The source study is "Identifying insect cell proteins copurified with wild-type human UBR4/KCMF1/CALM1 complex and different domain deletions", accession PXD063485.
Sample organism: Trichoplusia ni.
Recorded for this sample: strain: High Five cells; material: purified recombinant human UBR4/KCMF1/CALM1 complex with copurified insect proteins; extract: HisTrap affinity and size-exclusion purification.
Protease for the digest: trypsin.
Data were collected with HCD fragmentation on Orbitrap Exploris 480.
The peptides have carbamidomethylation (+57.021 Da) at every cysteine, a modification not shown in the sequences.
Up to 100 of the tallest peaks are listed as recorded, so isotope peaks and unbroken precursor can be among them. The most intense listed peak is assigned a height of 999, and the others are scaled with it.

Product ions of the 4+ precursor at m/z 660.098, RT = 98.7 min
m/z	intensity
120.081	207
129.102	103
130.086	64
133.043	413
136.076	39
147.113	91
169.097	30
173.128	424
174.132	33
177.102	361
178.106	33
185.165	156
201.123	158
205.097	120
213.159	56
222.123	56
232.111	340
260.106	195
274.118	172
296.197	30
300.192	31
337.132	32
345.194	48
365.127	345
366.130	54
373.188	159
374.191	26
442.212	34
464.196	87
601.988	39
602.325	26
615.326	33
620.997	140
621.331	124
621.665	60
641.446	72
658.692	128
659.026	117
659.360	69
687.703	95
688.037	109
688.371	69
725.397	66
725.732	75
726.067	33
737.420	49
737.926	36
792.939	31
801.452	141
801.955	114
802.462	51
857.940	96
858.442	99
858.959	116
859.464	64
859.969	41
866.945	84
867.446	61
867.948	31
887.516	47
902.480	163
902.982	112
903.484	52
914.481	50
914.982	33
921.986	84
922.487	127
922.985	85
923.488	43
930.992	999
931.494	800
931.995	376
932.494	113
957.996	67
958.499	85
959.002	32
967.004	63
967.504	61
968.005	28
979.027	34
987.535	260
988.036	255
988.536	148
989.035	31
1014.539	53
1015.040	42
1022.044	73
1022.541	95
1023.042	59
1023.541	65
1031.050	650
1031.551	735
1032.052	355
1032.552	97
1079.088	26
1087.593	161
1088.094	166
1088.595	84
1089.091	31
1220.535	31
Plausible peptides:
#1 GFCVISLGSDQSIRMVMDRLPKK | 0.99
PTMs: only the fixed ones
Cleavages seen: 13 of 22
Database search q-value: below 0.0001
Protein: Cleavage and polyadenylation specificity factor subunit 6 (LOC113500207, A0A7E5W943)
Species: Trichoplusia ni
Assignments: 120.081 -> Imm-F, 129.102 -> y1-H2O+, 130.086 -> y1-NH3+, 133.043 -> Imm-C(cam), 147.113 -> y1+, 173.128 -> IS-CO internal, 174.132 -> IS-CO internal 13C, 177.102 -> a2+, 178.106 -> a2+ 13C, 185.165 -> VI-CO internal, 201.123 -> IS internal, 205.097 -> b2+, 213.159 -> VI internal, 232.111 -> CV-CO internal, 260.106 -> CV internal, 300.192 -> VIS internal, 337.132 -> a3+, 365.127 -> b3+, 366.130 -> b3+ 13C, 373.188 -> CVI internal, 374.191 -> CVI internal 13C, 464.196 -> b4+, 601.988 -> y15+++, 602.325 -> y15+++ 13C, 620.997 -> y16+++, 621.331 -> y16+++ 13C, 621.665 -> y16+++ 13C2, 641.446 -> y5+, 687.703 -> y18+++, 688.037 -> y18+++ 13C, 688.371 -> y18+++ 13C2, 725.397 -> y19+++, 725.732 -> y19+++ 13C, 726.067 -> y19+++ 13C2, 737.420 -> y12++, 737.926 -> y12++ 13C, 792.939 -> y13-NH3++, 801.452 -> y13++, 801.955 -> y13++ 13C, 802.462 -> y13++ 13C2, 858.959 -> y14++, 859.464 -> y14++ 13C, 859.969 -> y14++ 13C2, 887.516 -> y7+, 902.480 -> y15++, 902.982 -> y15++ 13C, 903.484 -> y15++ 13C2, 921.986 -> y16-H2O++, 922.487 -> y16-NH3++, 922.985 -> y16-NH3++ 13C, 923.488 -> y16-NH3++ 13C2, 930.992 -> y16++, 931.494 -> y16++ 13C, 931.995 -> y16++ 13C2, 932.494 -> y16++ 13C3, 979.027 -> y17-NH3++, 987.535 -> y17++, 988.036 -> y17++ 13C, 988.536 -> y17++ 13C2, 989.035 -> y17++ 13C3, 1022.044 -> y18-H2O++, 1022.541 -> y18-H2O++ 13C, 1023.042 -> y18-H2O++ 13C2, 1023.541 -> y18-H2O++ 13C3, 1031.050 -> y18++, 1031.551 -> y18++ 13C, 1032.052 -> y18++ 13C2, 1032.552 -> y18++ 13C3, 1079.088 -> y19-NH3++, 1087.593 -> y19++, 1088.094 -> y19++ 13C, 1088.595 -> y19++ 13C2, 1089.091 -> y19++ 13C3